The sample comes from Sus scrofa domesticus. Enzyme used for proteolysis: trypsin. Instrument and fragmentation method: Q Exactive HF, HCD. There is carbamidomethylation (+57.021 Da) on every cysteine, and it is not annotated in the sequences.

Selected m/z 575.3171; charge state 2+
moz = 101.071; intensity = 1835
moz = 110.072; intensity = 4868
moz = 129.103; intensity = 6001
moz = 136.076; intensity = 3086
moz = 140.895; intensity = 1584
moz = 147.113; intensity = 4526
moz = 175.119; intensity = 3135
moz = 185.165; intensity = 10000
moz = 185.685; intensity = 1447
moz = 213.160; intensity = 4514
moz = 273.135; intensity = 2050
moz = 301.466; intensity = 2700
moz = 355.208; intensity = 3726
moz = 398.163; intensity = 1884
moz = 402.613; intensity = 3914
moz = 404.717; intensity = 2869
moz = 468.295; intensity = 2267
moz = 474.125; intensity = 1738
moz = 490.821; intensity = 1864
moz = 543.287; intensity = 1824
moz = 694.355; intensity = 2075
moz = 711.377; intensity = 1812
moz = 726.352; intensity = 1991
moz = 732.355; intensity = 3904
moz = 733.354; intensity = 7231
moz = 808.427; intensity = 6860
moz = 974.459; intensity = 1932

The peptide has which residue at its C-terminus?
It is lysine (K).

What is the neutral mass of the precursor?
1148.620 Da; that is (m/z − 1.00728) times 2.

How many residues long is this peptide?
Peptide length = 10 residues.

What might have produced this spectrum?
VIEPQDIHAK (confidence 99%)

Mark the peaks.
101.071 = Q immonium | 110.072 = H immonium | 129.103 = y1-H2O+ | 147.113 = y1+ | 185.165 = a2+ | 213.160 = b2+ | 355.208 = y3+ | 404.717 = y7++ | 468.295 = y4+ | 694.355 = y6-NH3+ | 711.377 = y6+ | 808.427 = y7+

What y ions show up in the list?
y1, y3, y4, y6 and y7.